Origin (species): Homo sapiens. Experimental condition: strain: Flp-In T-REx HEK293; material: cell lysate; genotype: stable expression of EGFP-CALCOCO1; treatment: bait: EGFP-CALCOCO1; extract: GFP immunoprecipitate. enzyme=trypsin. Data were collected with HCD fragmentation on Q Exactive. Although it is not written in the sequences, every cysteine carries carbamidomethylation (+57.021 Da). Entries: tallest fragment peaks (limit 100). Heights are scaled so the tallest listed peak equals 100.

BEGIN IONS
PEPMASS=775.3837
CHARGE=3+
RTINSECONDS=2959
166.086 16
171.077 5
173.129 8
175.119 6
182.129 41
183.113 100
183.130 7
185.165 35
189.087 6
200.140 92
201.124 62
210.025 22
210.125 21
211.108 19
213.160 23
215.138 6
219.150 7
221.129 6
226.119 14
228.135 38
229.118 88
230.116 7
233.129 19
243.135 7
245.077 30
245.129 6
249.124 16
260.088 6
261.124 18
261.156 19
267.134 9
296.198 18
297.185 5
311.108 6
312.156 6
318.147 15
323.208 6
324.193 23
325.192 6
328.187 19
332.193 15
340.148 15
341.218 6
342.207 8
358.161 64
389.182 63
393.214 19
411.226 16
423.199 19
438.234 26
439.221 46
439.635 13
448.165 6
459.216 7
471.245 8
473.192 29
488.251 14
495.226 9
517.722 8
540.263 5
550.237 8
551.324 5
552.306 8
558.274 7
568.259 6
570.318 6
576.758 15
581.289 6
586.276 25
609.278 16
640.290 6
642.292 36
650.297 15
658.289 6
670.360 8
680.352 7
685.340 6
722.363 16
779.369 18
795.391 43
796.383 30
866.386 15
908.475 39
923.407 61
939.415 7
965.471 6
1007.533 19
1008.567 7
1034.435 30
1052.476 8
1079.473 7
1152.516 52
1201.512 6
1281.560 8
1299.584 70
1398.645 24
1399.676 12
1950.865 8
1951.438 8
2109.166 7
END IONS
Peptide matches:
1. QVLDLEDLVFTQGSHFM(diox)ANK (90%)
Modifications: dioxidation on M17; Theoretical neutral mass: 2323.1154 Da; Error: +5.9 ppm; Share of listed intensity explained: 63%; Backbone bonds with an ion: 11 of 19; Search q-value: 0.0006; Protein match: U5 small nuclear ribonucleoprotein 200 kDa helicase (SNRNP200, O75643); Location: 407-426; Organism: Homo sapiens; Neutral mass: 2323.129 Da
Peaks accounted for:
200.140 a2
229.118 int. LD
1299.584 y11
358.161 int. DLE
201.124 int. LD-CO
923.407 y8
1152.516 y10
439.221 b4-NH3
795.391 b7-H2O
908.475 b8-H2O
228.135 b2
642.292 y5
185.165 int. VL-CO
796.383 b7-NH3
1034.435 y9-NH3
245.077 int. ED
473.192 int. DLED
438.234 b4-H2O
1398.645 y12
213.160 int. VL
324.193 b3-NH3
210.125 b2-H2O
328.187 int. VLD
211.108 b2-NH3
261.156 y2
1007.533 b9-H2O
249.124 int. FT
576.758 y10++
650.297 y11++
866.386 y7
340.148 int. DLE-H2O
332.193 y3
495.226 y4
552.306 b5-NH3
1281.560 y11-H2O
471.245 int. LDLE
517.722 y9-NH3++
680.352 b6-H2O
243.135 int. LE
230.116 int. TQ
311.108 int. FM(diox)
341.218 b3
448.165 int. HFM(diox)
323.208 b3-H2O
221.129 int. FT-CO
215.138 int. LE-CO
551.324 b5-H2O